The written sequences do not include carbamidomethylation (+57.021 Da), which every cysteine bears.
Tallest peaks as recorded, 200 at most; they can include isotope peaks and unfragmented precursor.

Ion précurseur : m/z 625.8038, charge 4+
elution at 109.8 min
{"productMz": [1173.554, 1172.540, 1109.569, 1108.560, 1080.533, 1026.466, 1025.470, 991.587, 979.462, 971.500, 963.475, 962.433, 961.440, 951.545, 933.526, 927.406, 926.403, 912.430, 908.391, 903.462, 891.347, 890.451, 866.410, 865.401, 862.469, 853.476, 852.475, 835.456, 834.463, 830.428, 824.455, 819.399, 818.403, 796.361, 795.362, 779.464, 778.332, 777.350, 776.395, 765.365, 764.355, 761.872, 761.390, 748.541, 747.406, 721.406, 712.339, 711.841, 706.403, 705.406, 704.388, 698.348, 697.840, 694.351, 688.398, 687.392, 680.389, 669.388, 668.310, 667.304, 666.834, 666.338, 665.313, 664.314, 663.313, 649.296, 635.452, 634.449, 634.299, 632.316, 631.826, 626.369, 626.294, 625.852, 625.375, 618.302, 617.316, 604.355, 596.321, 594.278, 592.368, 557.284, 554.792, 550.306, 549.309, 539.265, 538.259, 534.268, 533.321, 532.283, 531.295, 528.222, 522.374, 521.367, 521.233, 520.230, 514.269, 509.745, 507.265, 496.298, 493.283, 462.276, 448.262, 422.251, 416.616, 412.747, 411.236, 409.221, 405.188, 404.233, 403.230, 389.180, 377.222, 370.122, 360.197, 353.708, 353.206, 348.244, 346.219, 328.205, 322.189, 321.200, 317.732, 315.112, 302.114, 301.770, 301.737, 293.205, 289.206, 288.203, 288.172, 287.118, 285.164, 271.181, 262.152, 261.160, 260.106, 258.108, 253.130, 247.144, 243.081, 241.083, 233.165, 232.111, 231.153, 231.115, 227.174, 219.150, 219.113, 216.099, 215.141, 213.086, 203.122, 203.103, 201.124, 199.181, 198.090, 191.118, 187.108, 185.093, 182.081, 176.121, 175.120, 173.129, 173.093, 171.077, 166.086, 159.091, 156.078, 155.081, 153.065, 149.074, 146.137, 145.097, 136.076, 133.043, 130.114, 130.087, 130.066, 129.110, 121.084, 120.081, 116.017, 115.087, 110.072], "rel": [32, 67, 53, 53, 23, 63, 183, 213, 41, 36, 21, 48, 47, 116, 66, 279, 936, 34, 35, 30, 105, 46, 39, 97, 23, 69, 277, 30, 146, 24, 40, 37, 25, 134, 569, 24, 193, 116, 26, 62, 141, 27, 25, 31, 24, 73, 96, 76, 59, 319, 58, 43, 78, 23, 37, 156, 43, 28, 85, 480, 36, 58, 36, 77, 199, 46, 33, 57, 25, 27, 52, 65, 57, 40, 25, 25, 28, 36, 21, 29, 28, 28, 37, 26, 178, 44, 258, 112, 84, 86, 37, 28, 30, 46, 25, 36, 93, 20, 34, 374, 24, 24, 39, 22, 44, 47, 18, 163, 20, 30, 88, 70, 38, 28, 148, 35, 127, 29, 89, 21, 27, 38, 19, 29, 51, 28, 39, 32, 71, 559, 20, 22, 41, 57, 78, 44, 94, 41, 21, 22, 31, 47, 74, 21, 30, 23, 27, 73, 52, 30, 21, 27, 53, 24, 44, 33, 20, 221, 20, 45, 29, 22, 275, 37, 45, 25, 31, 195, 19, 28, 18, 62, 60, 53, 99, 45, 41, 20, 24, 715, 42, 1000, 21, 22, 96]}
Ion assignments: {"110.072": "imm H", "120.081": "imm F", "121.084": "imm F isotope", "133.043": "imm C(cam)", "159.091": "imm W", "175.120": "y1", "176.121": "y1 isotope", "191.118": "a2", "219.113": "b2", "271.181": "y2-NH3", "288.203": "y2", "289.206": "y2 isotope", "315.112": "internal PGC", "403.230": "y3", "404.233": "y3 isotope", "405.188": "b3", "528.222": "internal PGCVN", "534.268": "y4", "554.792": "b9²⁺", "631.826": "b11²⁺", "663.313": "y5", "664.314": "y5 isotope", "665.313": "y5 2nd isotope", "711.841": "b12²⁺", "712.339": "b12²⁺ isotope", "764.355": "y6", "765.365": "y6 isotope", "818.403": "b14²⁺", "865.401": "y7", "866.410": "y7 isotope", "912.430": "b7", "961.440": "y8-H2O", "962.433": "y8-NH3", "979.462": "y8", "1108.560": "b9", "1109.569": "b9 isotope"}
First choice: AFWDVHRPVPGCVNTTEMDIR
Certainty: high
Competing matches: none
Chemical formula: C109H166N32O32S2; Calculated monoisotopic mass: 2499.1787 Da; Precursor mass error: +2.9 ppm; Matched intensity: 27%; Cleavages seen: 14 of 20; Residues the ladder does not order: A1-F2, D4-R7, P8-V9, P10-G11

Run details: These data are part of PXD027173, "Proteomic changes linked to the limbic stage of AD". This sample is of Homo sapiens origin. The sample: material: brain tissue, entorhinal cortex; clinical group: Alzheimer's disease (Braak stage III-IV); extract: NAS-d3 chemical acetylation, unenriched peptides (global proteome and acetylome). Proteins were cut into peptides with trypsin. Instrument: Q Exactive HF; fragmentation: HCD.